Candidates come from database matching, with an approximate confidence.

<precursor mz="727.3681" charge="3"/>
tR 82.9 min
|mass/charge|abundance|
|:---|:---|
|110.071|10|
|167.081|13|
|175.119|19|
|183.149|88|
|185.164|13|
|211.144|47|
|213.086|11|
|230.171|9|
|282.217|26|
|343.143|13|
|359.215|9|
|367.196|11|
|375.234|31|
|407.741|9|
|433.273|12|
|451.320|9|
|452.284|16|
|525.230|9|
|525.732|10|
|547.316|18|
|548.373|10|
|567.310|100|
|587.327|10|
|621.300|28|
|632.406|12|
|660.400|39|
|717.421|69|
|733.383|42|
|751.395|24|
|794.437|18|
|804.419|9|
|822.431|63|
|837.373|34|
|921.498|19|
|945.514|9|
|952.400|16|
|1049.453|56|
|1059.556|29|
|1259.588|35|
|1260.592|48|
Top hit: [TMTpro]-FDPSAVPLPDTDMDSLR
Certainty: 0.99
Also possible: nothing close
PTMs: a TMTpro tag on the N-terminus
Theoretical neutral mass: 2179.0792 Da
Precursor mass error: +1.5 ppm
Backbone bonds with an ion: 11 of 16
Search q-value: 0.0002
Protein's organism: Homo sapiens
Fragment annotation:
y1 175.119
y3 375.234
y5 621.300
y7 837.373
y8 952.400
y9 1049.453
y9²⁺ 525.230
y11 1259.588
b1 452.284
b2 567.310
b4 751.395
b5 822.431
b6 921.498
b4-H2O 733.383
b5-H2O 804.419
a5 794.437
PL-CO internal 183.149
PL internal 211.144
DP internal 213.086
y9²⁺ isotope 525.732
y11 isotope 1260.592

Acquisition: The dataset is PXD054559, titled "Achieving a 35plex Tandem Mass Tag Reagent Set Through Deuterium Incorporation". The sample was sourced from Homo sapiens. The sample: material: cells. For digestion, trypsin was used. Tandem mass spectra were obtained by HCD.